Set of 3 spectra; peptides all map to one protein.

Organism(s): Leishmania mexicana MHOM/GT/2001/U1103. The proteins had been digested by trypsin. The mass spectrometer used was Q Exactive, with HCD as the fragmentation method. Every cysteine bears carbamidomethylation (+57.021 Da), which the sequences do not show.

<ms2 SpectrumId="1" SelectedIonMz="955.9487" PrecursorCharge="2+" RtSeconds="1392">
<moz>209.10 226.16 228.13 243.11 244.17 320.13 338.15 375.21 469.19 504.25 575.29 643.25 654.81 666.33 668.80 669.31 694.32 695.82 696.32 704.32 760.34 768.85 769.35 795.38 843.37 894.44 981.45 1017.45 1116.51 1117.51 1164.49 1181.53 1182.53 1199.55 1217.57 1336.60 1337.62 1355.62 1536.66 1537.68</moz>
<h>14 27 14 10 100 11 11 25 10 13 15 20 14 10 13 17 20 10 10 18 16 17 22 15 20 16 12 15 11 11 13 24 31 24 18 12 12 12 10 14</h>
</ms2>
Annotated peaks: 244.17 y(2) +PK; 375.21 y(3) +M; 504.25 y(4) +E; 575.29 y(5) +A; 1017.45 y(9); 1116.51 y(10) +V; 1217.57 y(11) +T; 228.13 b(2) +LN; 694.32 b(6); 795.38 b(7) +T; 894.44 b(8) +V; 1199.55 b(11) +SSM; 1336.60 b(12) +H; 668.80 b(12) 2+; 704.32 b(13) 2+ +A; 1536.66 b(14) +E; 768.85 b(14) 2+; 226.16 y(2)-H2O; 669.31 y(12)-NH3 2+; 1537.68 y(14)-H2O; 769.35 y(14)-H2O 2+; 1181.53 b(11)-H2O; 1182.53 b(11)-NH3; 695.82 b(13)-NH3 2+; 760.34 b(14)-NH3 2+; 666.33 a(6); 209.10 int. HA; 243.11 int. NQ; 320.13 int. HAE-H2O; 338.15 int. HAE; 469.19 int. MHAE; 696.32 b(13)-NH3 2+ M+1; 1117.51 y(10) M+1
Top candidate: LNQSNHTVSSMHAEMPK
Conf.: very strong, 99%

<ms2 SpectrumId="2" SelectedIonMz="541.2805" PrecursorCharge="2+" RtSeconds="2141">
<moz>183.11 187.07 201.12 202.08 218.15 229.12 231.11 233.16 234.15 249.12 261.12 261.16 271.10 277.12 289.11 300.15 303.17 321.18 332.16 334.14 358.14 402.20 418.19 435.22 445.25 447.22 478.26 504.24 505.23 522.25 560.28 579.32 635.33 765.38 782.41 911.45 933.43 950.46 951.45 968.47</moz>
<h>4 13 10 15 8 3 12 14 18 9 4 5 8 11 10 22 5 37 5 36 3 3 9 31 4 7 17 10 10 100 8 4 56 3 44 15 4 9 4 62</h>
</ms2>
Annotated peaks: 234.15 y(2) +SK; 321.18 y(3) +S; 435.22 y(4) +N; 522.25 y(5) +S; 635.33 y(6) +L; 782.41 y(7) +F; 911.45 y(8) +E; 968.47 y(9) +G; 300.15 b(3) +IGE; 447.22 b(4) +F; 303.17 y(3)-H2O; 418.19 y(4)-NH3; 504.24 y(5)-H2O; 505.23 y(5)-NH3; 765.38 y(7)-NH3; 950.46 y(9)-H2O; 951.45 y(9)-NH3; 183.11 int. LS-H2O; 187.07 int. GE; 201.12 int. LS; 202.08 int. SN; 233.16 int. FL-CO; 249.12 int. EF-CO; 261.16 int. FL; 271.10 int. SNS-H2O; 277.12 int. EF; 289.11 int. SNS; 334.14 int. GEF; 402.20 int. LSNS
Top candidate: IGEFLSNSSK
Conf.: very strong, 99%

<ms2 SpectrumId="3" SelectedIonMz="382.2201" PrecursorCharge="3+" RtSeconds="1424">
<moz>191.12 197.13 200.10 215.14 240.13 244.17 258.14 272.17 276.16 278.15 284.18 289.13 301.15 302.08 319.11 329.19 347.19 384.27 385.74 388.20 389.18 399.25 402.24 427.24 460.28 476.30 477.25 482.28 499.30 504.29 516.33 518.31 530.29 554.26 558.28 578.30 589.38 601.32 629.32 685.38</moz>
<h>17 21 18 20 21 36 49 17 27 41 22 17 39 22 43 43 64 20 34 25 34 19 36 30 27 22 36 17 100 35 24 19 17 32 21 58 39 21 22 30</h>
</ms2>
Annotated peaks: 276.16 y(2) +EK; 347.19 y(3) +A; 460.28 y(4) +I; 384.27 b(3) +RKV; 499.30 b(4) +D; 685.38 b(5) +W; 258.14 y(2)-H2O
Top candidate: RKVDWIAEK
Conf.: very strong, 99%

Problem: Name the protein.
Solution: Probable eukaryotic initiation factor 4A (LMXM_01_0770, E9AJG4).

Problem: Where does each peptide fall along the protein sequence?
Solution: IGEFLSNSSK (170-179), RKVDWIAEK (331-339), LNQSNHTVSSMHAEMPK (340-356).

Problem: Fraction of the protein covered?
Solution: They cover 8% of the protein, 36 of its 456 residues.